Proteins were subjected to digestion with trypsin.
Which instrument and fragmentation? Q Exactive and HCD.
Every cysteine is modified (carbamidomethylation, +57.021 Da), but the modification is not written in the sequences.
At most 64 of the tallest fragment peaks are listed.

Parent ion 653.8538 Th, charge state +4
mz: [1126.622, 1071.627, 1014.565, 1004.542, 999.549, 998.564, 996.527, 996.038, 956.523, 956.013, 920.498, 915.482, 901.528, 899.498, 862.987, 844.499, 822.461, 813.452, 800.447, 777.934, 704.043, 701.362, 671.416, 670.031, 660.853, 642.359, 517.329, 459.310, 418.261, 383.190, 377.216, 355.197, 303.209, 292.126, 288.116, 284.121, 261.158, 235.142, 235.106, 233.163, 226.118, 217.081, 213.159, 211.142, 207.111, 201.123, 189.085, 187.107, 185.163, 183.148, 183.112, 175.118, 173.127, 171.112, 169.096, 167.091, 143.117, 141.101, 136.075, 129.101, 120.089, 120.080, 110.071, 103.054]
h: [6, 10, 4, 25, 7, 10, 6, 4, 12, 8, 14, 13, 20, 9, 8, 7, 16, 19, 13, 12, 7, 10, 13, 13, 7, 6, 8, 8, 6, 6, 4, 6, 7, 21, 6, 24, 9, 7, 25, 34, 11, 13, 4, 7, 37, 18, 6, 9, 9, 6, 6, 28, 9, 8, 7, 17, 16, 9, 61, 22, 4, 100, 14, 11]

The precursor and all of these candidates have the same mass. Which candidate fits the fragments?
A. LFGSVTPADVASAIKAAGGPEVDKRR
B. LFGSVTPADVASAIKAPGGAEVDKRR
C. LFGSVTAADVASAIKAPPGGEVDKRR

Which one? A, LFGSVTPADVASAIKAAGGPEVDKRR. Matched b and y ions per candidate: 13 for A, 11 for B and 7 for C.

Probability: 0.99
Annotation:
y1 175.118
y3 459.310
y7 899.498
y8 956.523
y12 2+ 642.359
y15 2+ 777.934
y16 2+ 813.452
y17 2+ 862.987
y18 2+ 920.498
y19 2+ 956.013
y20 2+ 1004.542
y20 3+ 670.031
b2 261.158
y20-NH3 2+ 996.038
a2 233.163
internal PAD 284.121
internal FGS 292.126
internal PADV 383.190
immonium F 120.080